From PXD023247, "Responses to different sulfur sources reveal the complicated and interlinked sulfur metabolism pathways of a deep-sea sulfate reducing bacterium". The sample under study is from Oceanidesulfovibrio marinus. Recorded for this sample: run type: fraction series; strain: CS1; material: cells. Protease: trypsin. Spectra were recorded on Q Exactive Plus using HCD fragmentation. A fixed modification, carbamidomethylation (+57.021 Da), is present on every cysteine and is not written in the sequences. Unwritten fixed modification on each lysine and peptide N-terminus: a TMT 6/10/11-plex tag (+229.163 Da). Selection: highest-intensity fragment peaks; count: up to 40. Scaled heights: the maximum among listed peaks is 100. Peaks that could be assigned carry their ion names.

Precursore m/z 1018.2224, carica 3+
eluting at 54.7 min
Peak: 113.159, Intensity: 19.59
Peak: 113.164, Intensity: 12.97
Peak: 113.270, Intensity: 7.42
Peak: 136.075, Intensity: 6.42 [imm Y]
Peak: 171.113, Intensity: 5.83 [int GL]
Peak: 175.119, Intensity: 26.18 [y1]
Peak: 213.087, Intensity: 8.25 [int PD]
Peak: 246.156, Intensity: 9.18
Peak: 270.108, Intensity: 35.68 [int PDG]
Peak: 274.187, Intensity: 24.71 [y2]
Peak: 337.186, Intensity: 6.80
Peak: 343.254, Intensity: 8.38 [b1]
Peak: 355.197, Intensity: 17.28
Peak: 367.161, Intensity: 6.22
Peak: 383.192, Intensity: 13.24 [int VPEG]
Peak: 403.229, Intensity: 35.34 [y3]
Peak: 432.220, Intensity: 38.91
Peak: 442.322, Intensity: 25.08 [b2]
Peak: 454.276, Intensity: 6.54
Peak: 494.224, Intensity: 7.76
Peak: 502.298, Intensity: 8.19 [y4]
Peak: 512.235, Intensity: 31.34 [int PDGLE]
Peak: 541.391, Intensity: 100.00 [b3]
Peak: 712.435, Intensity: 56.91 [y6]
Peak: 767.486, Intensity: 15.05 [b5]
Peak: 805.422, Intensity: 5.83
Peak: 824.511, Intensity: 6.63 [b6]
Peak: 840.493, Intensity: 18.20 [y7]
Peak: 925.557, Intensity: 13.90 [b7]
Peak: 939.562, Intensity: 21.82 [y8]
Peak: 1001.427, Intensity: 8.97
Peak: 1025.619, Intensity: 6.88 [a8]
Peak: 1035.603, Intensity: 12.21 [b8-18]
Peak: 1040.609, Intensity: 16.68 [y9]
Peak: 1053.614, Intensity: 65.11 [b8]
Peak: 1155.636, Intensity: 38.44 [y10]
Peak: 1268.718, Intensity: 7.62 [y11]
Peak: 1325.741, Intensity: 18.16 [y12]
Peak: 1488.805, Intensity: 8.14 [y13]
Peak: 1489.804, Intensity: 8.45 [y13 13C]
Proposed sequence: LVVPEGTQPDGLEYGLN[+0.9840]TVQPLVEVR
How sure: 99%
Mods: deamidation on N17
Precursor mass error: +4.0 ppm
Intensity explained: 81%
Bonds covered: 19 of 25
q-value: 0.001
Protein match: Bacteriocin (DQK91_03030, A0A6P1ZMJ8)
Residues: 55-80
Species: Oceanidesulfovibrio marinus
Observed mass: 3051.645 Da
Order not fixed by the main ion series: P4-E5, P9-E13, P21-L22